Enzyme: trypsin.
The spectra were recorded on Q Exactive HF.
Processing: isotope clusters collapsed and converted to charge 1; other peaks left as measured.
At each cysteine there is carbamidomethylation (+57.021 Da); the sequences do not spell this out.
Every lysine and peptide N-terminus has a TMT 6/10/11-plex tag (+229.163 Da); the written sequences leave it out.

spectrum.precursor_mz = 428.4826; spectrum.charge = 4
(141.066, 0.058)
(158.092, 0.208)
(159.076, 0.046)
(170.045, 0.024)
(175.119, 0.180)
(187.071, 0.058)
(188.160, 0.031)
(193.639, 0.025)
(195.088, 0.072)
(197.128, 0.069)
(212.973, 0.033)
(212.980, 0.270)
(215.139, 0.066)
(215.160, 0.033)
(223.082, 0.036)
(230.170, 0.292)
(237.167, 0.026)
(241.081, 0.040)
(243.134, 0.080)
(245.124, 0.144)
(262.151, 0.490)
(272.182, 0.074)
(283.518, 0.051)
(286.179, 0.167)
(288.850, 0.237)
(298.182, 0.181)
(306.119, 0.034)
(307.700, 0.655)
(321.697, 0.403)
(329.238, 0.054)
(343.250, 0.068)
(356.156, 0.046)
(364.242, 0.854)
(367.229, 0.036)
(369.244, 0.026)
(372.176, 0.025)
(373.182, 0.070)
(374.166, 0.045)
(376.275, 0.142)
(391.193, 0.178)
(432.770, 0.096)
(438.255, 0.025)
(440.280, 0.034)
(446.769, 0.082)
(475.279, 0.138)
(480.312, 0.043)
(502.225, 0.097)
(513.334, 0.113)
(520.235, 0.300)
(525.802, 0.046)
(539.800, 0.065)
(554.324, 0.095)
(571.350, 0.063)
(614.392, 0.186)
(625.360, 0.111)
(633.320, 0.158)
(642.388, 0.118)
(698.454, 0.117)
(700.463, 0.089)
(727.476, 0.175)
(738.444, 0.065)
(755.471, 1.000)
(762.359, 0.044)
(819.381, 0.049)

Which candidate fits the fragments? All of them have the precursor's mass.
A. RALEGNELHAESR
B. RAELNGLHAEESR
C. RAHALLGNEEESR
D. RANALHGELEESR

Best fit: D
How many b and y ions does each candidate match? 4 for A, 5 for B, 5 for C and 17 for D.

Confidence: high, 99%
Matched peaks:
y1-NH3+ 158.092
int. GE-CO 159.076
y1+ 175.119
int. GE 187.071
b1++ 193.639
int. HG 195.088
int. EL-CO 215.139
whole tag 230.170
int. EL 243.134
y2-NH3+ 245.124
y2+ 262.151
b3++ 286.179
b6+++ 298.182
b4++ 321.697
int. ELE 372.176
y3-H2O+ 373.182
y3-NH3+ 374.166
y3+ 391.193
b6-NH3++ 438.255
b2-NH3+ 440.280
b6++ 446.769
b7++ 475.279
y4-H2O+ 502.225
y4+ 520.235
b8++ 539.800
b3-NH3+ 554.324
b3+ 571.350
a4+ 614.392
b4-NH3+ 625.360
y5+ 633.320
b4+ 642.388
a5+ 727.476
b5-NH3+ 738.444
b5+ 755.471
y6+ 762.359
y7+ 819.381